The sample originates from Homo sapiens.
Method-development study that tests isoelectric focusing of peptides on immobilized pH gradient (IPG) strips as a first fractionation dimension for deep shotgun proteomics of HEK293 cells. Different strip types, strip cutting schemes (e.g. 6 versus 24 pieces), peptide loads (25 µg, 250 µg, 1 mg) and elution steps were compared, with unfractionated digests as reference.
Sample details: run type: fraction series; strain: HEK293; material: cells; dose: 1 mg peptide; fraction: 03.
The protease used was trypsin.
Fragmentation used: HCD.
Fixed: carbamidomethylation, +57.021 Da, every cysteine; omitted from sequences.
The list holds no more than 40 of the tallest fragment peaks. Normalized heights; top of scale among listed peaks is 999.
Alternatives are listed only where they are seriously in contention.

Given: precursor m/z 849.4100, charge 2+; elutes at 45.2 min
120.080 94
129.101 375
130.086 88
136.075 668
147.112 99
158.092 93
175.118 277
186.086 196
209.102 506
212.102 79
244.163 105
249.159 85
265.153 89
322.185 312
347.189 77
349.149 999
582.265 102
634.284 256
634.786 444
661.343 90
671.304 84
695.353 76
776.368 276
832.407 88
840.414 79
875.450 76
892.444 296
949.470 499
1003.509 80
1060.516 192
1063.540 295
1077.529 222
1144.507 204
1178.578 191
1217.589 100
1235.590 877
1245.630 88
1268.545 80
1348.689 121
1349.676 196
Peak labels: 175.118 -> y1 +R, 892.444 -> y7, 949.470 -> y8 +G, 1077.529 -> y9 +Q, 1178.578 -> y10 +T, 1235.590 -> y11 +G, 1348.689 -> y12 +I, 186.086 -> b2 +NA, 349.149 -> b3 +Y, 1217.589 -> y11-H2O, 158.092 -> a2, 136.075 -> imm. Y
Ranking: {"NAYIGTQGPLENTYR isolated at M+1": "high, 90%"}
Mods: none; Calculated mass: 1695.8216 Da; Protein: Tyrosine-protein phosphatase non-receptor type 9 (PTPN9, P43378); Protein positions: 370-384; Observed mass: 1696.805 Da (M+1 peak); Order taken from the database: N1-A2, P9-Y14